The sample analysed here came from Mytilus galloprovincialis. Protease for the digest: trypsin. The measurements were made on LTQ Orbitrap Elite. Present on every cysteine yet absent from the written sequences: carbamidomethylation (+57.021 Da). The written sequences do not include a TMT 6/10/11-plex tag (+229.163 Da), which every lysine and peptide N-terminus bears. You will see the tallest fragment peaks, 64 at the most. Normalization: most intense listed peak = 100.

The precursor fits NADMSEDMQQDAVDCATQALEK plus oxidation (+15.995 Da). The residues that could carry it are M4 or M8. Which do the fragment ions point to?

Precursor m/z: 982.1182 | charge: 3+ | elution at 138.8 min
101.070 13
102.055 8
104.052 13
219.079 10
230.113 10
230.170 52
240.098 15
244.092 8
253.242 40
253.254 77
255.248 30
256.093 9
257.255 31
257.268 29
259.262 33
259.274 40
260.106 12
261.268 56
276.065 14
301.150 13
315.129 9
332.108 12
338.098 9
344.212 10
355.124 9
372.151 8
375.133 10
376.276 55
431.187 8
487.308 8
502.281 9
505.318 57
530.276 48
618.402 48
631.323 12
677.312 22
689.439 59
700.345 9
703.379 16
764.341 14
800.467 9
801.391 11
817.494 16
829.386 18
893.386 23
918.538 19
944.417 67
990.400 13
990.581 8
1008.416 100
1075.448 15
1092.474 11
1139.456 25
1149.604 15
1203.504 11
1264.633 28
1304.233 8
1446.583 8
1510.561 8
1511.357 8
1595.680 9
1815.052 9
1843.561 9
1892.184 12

Looking at b4 at 677.312, b6 at 893.386 and b7 at 1008.416, the match is with M4, not with M8. The modified site is M4, giving NADM[Oxidation]SEDMQQDAVDCATQALEK.

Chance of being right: 99%
Annotated peaks: 376.276 is y1, 505.318 is y2, 618.402 is y3, 689.439 is y4, 817.494 is y5, 918.538 is y6, 1149.604 is y8, 1264.633 is y9, 344.212 is b1, 530.276 is b3, 677.312 is b4, 764.341 is b5, 893.386 is b6, 1008.416 is b7, 1139.456 is b8, 487.308 is y2-H2O, 800.467 is y5-NH3, 700.345 is b5-CH4SO, 829.386 is b6-CH4SO, 944.417 is b7-CH4SO, 990.400 is b7-H2O, 1075.448 is b8-CH4SO, 502.281 is a3, 230.113 is int(TQ), 244.092 is int(QD), 260.106 is int(MQ), 276.065 is int(DC), 301.150 is int(ATQ), 315.129 is int(QDA), 332.108 is int(SED), 372.151 is int(QQD), 375.133 is int(DMQ), 101.070 is immonium Q, 102.055 is immonium E, 104.052 is immonium M, 230.170 is intact tag